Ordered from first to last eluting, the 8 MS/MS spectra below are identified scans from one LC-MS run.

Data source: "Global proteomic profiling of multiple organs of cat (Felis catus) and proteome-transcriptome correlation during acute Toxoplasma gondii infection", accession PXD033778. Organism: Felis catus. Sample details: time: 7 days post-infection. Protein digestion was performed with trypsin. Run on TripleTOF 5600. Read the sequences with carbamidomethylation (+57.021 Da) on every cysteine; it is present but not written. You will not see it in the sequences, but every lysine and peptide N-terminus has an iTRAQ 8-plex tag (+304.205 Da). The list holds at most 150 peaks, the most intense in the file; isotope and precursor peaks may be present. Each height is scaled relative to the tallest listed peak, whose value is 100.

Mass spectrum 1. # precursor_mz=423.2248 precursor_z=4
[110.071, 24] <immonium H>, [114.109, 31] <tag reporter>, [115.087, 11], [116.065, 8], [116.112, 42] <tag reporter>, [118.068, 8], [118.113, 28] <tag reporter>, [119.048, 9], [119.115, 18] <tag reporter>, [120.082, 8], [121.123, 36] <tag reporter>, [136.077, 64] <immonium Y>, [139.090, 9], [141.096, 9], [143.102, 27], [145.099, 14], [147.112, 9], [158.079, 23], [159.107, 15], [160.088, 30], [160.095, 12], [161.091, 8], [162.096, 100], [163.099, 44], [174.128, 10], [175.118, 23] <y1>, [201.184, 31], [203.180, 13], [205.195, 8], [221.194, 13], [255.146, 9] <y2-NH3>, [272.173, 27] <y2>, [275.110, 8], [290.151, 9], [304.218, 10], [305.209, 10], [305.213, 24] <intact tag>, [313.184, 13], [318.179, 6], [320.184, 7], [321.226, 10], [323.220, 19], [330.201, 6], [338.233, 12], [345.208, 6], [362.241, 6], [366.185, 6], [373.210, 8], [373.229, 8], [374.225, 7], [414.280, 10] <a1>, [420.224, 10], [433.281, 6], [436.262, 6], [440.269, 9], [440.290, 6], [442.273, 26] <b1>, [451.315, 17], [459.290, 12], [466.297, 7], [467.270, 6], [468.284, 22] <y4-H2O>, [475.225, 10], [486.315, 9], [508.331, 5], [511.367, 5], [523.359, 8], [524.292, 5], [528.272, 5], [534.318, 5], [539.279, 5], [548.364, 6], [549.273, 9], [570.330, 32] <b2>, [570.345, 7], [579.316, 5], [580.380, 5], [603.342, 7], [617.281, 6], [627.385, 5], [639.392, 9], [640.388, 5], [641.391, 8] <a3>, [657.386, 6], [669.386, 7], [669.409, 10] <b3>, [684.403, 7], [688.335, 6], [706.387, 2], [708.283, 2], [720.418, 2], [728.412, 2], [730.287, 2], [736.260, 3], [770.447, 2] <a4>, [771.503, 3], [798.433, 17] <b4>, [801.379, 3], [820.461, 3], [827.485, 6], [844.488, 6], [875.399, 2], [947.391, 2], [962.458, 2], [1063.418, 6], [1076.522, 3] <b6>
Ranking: {"HQVEYDQLTPR": "99%"}

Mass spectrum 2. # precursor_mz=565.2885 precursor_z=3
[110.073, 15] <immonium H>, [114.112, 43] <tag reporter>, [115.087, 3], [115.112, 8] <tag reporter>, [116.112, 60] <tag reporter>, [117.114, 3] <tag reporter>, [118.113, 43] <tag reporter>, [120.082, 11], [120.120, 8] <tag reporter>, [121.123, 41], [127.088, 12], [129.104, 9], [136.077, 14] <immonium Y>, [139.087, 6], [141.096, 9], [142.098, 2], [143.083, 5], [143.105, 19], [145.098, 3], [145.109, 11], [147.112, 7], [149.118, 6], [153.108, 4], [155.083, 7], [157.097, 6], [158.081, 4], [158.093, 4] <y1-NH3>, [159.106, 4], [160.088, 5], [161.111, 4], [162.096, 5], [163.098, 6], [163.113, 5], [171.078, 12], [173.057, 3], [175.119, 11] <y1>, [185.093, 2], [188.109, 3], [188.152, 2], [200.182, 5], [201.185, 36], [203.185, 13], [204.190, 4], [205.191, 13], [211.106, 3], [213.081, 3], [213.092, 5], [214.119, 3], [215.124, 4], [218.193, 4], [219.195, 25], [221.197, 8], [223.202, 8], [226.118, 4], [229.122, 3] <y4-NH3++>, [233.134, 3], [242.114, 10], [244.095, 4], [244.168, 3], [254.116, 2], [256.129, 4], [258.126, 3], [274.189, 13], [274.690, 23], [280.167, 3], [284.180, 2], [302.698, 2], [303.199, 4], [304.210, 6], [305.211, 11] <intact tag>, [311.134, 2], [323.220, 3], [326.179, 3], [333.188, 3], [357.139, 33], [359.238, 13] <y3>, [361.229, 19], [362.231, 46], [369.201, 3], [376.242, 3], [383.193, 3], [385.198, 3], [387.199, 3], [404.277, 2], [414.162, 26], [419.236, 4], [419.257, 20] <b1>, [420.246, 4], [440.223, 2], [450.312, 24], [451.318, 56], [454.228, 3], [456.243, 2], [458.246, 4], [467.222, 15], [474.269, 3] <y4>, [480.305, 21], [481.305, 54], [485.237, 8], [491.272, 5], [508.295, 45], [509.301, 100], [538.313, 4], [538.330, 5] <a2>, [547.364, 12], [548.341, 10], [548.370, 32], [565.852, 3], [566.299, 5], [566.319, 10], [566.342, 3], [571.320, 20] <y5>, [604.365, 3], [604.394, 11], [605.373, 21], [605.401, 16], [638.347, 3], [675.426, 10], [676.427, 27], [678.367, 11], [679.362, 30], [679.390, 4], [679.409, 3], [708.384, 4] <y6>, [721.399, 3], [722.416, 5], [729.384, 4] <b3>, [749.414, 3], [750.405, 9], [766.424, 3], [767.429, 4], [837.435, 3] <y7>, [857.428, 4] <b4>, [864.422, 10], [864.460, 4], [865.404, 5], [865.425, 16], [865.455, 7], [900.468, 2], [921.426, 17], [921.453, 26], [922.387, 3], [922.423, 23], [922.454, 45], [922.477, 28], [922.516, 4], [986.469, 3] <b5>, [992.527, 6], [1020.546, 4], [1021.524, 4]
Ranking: {"NFYQEHPDLAR": "90%"}

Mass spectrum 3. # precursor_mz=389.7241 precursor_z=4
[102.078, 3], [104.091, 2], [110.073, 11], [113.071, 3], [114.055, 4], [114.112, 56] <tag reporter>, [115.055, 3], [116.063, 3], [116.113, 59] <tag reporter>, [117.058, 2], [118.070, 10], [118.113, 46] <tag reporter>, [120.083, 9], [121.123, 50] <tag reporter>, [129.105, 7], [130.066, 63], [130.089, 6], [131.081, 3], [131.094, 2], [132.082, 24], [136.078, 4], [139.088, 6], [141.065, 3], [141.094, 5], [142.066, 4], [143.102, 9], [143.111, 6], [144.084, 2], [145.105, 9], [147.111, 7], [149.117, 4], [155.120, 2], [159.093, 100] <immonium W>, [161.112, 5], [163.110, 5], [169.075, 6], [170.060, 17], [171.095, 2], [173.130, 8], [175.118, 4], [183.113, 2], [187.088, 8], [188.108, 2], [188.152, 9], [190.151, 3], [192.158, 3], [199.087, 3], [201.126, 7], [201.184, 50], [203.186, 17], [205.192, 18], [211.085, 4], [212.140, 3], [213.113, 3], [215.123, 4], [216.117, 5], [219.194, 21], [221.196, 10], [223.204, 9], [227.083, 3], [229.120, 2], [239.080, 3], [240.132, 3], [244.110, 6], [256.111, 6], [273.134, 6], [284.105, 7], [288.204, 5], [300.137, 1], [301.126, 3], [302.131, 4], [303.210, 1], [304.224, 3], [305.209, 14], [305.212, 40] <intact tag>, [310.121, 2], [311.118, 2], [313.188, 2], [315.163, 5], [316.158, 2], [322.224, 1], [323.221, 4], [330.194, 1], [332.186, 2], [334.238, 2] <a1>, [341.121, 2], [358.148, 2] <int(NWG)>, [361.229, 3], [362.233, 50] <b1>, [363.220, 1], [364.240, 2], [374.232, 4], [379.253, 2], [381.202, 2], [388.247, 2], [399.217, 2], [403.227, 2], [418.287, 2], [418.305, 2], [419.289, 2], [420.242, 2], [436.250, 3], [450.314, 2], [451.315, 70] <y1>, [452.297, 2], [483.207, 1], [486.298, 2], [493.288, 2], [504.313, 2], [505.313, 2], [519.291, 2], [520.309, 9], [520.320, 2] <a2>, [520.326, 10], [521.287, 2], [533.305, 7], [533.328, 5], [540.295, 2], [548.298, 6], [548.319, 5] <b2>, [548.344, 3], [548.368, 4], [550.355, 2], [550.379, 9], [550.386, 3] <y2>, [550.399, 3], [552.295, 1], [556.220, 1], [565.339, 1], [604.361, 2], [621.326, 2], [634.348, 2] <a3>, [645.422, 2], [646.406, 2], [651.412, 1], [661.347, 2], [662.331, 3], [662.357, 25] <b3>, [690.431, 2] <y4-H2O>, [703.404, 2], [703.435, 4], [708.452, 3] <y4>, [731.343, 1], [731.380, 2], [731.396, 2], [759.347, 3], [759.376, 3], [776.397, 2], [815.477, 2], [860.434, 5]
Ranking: {"GWNWGTVK": "99%"}

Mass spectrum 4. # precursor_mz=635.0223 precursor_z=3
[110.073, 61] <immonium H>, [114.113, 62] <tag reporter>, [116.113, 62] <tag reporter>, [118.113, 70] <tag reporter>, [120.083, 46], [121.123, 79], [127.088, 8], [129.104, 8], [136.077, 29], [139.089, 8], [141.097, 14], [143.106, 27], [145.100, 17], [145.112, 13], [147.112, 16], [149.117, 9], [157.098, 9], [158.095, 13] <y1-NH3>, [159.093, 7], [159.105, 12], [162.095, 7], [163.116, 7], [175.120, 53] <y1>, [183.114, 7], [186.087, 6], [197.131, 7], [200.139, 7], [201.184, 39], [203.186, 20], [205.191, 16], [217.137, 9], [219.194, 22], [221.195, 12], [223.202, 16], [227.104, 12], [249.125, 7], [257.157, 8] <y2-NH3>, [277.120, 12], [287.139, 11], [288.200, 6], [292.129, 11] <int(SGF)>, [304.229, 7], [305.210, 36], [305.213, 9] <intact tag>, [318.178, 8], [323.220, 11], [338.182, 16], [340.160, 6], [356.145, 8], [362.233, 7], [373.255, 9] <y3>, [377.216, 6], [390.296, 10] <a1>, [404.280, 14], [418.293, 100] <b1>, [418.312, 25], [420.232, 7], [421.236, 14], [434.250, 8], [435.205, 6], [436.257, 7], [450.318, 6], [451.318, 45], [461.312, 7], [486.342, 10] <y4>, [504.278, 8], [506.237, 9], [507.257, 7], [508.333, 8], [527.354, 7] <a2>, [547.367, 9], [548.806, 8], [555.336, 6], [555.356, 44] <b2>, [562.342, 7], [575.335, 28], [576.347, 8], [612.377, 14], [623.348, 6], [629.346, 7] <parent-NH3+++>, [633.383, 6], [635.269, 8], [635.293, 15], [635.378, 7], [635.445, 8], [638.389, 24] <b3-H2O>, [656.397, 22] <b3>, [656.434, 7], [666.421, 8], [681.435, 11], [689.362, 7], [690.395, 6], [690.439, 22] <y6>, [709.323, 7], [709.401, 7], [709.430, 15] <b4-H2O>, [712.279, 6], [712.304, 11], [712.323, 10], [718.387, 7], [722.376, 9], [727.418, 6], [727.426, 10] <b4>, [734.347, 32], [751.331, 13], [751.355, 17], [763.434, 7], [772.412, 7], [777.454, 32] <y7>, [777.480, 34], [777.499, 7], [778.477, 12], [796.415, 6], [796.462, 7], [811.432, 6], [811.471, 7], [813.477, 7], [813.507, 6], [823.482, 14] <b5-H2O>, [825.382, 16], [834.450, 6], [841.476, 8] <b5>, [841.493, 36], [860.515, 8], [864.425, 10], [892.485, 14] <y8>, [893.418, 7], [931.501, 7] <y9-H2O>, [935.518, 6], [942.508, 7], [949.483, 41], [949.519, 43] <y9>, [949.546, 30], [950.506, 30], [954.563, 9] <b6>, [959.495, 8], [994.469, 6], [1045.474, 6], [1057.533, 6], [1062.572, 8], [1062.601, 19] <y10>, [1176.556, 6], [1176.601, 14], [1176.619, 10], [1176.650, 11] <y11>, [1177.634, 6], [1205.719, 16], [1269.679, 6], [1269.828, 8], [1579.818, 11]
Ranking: {"LHTANLGDSGFLVVR": "99%"}

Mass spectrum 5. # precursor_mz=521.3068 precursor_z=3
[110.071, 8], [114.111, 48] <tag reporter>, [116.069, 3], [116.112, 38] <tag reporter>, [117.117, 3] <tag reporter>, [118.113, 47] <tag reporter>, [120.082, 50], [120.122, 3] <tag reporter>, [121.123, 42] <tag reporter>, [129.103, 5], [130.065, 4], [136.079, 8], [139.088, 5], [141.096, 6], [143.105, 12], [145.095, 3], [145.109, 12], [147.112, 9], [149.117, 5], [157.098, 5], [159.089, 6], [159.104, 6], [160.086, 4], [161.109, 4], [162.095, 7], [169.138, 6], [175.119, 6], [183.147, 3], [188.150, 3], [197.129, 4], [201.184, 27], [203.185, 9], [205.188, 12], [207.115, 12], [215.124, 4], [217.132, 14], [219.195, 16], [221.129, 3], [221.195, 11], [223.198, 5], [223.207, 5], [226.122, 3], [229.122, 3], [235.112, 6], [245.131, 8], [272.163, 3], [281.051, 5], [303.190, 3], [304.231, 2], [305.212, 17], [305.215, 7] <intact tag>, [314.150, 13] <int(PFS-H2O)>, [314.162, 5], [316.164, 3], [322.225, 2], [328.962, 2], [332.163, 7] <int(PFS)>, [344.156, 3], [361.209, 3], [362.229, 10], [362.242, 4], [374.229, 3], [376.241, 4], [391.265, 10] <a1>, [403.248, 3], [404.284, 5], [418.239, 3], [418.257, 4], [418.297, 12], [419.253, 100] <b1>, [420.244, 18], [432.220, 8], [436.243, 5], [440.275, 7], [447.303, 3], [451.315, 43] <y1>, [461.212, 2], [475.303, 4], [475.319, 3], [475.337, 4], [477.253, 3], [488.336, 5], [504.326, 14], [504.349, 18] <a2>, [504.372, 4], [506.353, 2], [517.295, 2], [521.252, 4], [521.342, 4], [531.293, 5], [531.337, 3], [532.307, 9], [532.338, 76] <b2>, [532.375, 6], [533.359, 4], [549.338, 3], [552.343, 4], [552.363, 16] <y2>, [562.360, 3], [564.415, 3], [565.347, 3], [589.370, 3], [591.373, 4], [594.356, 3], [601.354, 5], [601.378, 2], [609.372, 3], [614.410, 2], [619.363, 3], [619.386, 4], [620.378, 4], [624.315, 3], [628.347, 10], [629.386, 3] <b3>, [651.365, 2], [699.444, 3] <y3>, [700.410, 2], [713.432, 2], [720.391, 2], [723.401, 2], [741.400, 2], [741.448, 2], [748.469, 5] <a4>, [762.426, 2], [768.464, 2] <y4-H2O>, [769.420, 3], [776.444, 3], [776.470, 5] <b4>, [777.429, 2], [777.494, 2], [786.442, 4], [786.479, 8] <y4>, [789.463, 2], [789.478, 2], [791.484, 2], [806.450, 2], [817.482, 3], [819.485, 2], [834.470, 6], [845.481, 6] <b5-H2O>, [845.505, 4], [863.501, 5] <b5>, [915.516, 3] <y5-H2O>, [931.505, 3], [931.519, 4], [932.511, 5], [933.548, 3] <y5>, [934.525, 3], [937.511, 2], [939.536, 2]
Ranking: {"NLPFSFTK": "99%"}

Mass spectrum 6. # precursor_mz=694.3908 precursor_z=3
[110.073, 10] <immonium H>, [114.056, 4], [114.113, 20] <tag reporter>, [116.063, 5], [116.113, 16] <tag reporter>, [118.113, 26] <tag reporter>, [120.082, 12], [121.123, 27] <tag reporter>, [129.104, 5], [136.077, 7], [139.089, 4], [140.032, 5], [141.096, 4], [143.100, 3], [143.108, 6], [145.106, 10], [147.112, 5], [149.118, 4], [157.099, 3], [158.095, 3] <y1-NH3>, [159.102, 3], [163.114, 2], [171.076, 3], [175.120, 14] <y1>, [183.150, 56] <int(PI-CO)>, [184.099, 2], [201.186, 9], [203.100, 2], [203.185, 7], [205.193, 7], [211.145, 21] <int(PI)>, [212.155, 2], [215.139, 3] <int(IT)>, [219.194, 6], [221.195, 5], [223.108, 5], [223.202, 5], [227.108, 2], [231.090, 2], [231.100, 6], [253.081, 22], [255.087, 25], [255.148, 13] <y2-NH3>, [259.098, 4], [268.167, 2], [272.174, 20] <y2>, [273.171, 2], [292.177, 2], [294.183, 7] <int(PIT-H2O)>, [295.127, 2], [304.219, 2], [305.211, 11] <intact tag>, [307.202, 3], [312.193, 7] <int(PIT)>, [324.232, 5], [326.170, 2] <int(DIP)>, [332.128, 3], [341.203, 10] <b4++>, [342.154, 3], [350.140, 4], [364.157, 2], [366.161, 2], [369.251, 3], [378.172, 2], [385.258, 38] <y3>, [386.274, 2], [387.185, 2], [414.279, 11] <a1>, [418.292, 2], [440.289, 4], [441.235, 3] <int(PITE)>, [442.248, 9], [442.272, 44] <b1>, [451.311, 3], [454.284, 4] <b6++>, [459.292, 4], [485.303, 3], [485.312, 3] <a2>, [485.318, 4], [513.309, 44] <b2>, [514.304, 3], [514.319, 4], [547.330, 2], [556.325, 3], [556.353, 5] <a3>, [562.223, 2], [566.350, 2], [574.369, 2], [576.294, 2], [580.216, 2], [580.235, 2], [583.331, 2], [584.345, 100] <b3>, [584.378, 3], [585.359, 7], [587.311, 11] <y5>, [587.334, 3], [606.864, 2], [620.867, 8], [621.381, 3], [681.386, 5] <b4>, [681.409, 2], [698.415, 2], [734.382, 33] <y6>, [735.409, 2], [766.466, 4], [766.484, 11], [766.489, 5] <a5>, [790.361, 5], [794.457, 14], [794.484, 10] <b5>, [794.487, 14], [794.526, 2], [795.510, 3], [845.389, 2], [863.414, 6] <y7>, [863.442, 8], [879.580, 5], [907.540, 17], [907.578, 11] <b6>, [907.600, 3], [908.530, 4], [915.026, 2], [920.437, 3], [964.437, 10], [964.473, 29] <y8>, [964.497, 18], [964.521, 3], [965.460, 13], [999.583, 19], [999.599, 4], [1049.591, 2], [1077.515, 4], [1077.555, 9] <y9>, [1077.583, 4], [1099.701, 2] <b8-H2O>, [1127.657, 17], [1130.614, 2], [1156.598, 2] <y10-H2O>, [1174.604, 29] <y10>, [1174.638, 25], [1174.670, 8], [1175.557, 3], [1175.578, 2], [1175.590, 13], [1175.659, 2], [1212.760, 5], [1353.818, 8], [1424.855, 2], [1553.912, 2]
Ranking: {"HAAPILPITEFSDIPR": "99%"}

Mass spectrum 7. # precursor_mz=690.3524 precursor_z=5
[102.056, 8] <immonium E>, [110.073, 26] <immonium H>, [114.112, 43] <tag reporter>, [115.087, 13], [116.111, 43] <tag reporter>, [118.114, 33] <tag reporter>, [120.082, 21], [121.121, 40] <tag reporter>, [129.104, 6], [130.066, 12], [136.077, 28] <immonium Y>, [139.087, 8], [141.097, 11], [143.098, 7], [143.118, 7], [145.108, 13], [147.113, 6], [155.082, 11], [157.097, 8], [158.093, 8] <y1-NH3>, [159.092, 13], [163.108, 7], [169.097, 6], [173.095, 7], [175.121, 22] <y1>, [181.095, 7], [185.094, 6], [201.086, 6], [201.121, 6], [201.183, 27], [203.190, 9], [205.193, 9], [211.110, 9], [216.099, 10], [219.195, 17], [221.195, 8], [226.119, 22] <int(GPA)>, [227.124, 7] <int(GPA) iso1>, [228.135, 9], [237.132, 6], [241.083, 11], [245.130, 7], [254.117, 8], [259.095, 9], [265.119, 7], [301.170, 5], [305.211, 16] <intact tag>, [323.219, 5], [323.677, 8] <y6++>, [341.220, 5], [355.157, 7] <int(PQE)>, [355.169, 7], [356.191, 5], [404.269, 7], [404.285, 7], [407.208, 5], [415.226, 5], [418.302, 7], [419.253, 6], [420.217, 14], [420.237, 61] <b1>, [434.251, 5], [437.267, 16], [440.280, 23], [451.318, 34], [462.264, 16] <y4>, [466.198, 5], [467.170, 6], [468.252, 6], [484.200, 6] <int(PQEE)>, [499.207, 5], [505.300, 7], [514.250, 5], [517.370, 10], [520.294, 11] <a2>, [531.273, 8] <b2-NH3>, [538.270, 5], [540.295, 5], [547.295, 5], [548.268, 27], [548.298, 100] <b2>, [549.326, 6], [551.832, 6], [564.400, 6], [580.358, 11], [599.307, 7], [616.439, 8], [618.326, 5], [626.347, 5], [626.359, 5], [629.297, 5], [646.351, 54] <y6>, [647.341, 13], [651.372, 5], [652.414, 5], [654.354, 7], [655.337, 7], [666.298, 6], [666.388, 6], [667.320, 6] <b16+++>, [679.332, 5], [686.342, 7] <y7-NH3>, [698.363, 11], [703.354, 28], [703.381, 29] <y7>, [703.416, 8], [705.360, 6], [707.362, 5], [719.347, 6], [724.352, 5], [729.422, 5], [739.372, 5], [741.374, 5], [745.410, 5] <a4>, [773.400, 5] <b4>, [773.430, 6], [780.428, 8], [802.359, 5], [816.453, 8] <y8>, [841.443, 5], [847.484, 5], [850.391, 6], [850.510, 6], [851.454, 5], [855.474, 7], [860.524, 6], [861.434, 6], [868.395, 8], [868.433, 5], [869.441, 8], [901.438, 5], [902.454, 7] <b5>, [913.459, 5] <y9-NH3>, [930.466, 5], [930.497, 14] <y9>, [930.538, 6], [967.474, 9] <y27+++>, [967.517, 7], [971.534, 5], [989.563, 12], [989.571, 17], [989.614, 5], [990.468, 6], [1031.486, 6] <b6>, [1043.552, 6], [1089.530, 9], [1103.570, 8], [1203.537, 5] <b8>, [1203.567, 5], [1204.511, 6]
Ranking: {"DQPQEEGDVGPAVHHVYELINLGPSSISR": "90%"}

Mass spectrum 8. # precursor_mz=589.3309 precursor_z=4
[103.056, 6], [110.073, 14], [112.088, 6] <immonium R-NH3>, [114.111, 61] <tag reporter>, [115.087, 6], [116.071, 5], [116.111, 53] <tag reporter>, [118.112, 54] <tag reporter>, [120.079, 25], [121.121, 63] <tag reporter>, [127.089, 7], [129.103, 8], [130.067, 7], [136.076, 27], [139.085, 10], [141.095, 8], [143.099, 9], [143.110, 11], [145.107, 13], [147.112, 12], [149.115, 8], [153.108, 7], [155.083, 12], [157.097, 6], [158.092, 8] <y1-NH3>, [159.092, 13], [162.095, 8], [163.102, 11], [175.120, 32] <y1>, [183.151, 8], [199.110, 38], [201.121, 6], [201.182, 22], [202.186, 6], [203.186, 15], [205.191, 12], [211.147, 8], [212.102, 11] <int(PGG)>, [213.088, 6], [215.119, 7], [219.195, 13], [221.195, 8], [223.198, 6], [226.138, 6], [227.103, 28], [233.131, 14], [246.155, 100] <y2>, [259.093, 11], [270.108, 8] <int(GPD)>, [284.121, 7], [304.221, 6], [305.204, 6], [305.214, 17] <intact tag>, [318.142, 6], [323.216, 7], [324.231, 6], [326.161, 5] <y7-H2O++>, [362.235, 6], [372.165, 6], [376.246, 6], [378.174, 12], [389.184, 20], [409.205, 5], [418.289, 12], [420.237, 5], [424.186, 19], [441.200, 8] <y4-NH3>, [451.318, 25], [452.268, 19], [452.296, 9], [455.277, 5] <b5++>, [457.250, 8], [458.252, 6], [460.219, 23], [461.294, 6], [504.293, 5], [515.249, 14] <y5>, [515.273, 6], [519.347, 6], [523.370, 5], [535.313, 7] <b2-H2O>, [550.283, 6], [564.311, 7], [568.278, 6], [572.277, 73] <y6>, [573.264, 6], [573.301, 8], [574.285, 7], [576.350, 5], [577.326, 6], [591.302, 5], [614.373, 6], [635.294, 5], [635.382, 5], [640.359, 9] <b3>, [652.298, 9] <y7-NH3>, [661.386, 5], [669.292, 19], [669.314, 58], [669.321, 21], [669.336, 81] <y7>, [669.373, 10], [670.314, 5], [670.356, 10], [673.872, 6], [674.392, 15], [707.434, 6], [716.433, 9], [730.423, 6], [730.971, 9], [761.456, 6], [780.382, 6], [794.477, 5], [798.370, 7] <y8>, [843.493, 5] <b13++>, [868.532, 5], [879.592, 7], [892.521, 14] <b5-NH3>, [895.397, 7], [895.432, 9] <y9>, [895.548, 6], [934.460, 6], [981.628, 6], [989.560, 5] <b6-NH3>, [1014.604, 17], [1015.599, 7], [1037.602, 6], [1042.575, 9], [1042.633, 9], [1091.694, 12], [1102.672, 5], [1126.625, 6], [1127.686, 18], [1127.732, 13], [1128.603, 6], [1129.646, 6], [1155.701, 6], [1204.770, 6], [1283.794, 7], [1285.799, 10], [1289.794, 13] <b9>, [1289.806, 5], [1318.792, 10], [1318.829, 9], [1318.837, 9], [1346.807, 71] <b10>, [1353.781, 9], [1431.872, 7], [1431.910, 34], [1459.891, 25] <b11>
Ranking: {"FTSLRPLLGGLPEPGGPDAR": "99%"}